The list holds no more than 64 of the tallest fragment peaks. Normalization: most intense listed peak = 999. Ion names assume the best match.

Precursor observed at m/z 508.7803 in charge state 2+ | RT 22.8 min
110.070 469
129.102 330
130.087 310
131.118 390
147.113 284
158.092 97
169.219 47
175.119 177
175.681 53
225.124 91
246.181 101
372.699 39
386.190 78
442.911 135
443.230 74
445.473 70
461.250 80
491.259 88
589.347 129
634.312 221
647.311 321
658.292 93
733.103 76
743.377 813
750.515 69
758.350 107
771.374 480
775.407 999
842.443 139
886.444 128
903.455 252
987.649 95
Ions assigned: 147.113 y1 +K; 246.181 y2 +V; 775.407 y7; 903.455 y8 +Q; 634.312 b6; 771.374 b7 +H; 386.190 b7^2+; 129.102 y1-H2O; 130.087 y1-NH3; 886.444 y8-NH3; 443.230 y8-H2O^2+; 225.124 b2-NH3; 743.377 a7; 110.070 imm(H)
Peptide: LQGEIAHVK, carrying a sodium ion in place of a proton (+21.982 Da) at an undetermined site
Estimated confidence: strong
Lower-ranked matches: none in contention
Source protein: Keratin, type II cytoskeletal 2 epidermal (KRT2, P35908)
Position in protein: 406-414
Observed mass: 1015.546 Da

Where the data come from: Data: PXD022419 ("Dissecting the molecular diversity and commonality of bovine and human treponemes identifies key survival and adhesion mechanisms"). Sample details: material: cell pellet. The protease used was trypsin. The instrument in this experiment was Q Exactive.